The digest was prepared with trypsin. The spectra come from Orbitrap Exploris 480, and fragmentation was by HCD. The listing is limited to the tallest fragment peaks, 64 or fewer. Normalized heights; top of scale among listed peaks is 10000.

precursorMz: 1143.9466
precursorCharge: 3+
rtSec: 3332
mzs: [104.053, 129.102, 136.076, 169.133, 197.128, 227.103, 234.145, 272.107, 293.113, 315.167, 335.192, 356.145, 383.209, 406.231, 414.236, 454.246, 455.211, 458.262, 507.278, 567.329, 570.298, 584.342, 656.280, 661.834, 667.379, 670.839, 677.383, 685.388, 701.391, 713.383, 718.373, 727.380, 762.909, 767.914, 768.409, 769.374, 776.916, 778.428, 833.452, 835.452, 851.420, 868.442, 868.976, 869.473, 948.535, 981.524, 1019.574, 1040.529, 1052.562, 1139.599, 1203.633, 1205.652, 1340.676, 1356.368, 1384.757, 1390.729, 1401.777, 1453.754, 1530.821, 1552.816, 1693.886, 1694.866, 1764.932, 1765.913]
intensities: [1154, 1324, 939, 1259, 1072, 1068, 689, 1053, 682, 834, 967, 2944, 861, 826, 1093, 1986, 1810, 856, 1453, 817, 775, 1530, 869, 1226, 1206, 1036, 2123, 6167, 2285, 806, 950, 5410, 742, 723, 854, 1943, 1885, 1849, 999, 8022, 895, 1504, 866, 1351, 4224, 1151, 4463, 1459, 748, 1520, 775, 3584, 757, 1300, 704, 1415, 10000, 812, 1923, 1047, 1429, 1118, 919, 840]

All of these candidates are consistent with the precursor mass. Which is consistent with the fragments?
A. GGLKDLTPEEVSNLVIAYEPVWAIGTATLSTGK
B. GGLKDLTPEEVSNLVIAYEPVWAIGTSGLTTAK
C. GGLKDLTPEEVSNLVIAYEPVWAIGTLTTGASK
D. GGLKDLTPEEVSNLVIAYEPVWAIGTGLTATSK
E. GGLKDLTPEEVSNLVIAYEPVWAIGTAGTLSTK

D, namely GGLKDLTPEEVSNLVIAYEPVWAIGTGLTATSK.

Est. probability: 0.99
Annotated peaks:
234.145  y2
335.192  y3
406.231  y4
507.278  y5
677.383  y7
778.428  y8
835.452  y9
948.535  y10
1019.574  y11
1205.652  y12
1401.777  y14
701.391  y14++
1530.821  y15
1693.886  y16
1764.932  y17
584.342  b6
685.388  b7
1040.529  b10
1139.599  b11
570.298  b11++
1340.676  b13
670.839  b13++
1453.754  b14
727.380  b14++
1552.816  b15
776.916  b15++
833.452  b16++
868.976  b17++
129.102  y1-H2O
1384.757  y14-NH3
667.379  b7-H2O
383.209  b8-NH3++
661.834  b13-H2O++
718.373  b14-H2O++
767.914  b15-H2O++
768.409  b15-NH3++
169.133  int. PV-CO
197.128  int. PV
227.103  int. PE
293.113  int. YE
315.167  int. SNL
356.145  int. PEE
414.236  int. GLKD
454.246  int. PVWA
455.211  int. PEEV
458.262  int. KDLT
567.329  int. PVWAI
136.076  imm. Y
869.473  b17++ iso1